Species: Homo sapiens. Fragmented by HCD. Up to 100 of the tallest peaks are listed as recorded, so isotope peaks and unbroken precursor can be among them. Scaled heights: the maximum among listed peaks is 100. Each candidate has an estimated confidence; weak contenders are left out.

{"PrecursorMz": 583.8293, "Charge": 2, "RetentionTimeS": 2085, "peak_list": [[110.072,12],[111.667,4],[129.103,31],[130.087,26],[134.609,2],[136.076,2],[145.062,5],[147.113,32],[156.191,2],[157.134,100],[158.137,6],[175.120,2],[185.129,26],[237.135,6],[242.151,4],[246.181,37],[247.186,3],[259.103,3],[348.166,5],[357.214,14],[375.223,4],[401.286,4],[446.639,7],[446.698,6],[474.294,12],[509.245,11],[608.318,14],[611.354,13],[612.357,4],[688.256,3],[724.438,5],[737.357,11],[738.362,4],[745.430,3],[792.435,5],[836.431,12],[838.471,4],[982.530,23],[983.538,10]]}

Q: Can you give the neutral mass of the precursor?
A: Neutral mass = 2 × (m/z − 1.00728) = 1165.644 Da.

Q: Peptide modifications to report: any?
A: None to report.

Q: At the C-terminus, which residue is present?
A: Lysine [K].

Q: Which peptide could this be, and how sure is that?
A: ALGSNLHVEVK, 99%

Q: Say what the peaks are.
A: imm. H 110.072 | y1-H2O 129.103 | y1-NH3 130.087 | internal-GS 145.062 | y1 147.113 | a2 157.134 | a2 isotope 158.137 | b2 185.129 | internal-HV 237.135 | b3 242.151 | y2 246.181 | y2 isotope 247.186 | internal-GSN 259.103 | y3-H2O 357.214 | y3 375.223 | y4 474.294 | y5 611.354 | y5 isotope 612.357 | y6 724.438 | b8 792.435 | y7 838.471 | y9 982.530 | y9 isotope 983.538

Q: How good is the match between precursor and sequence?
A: The m/z should be 583.8300 in theory, so the error is -1.3 ppm.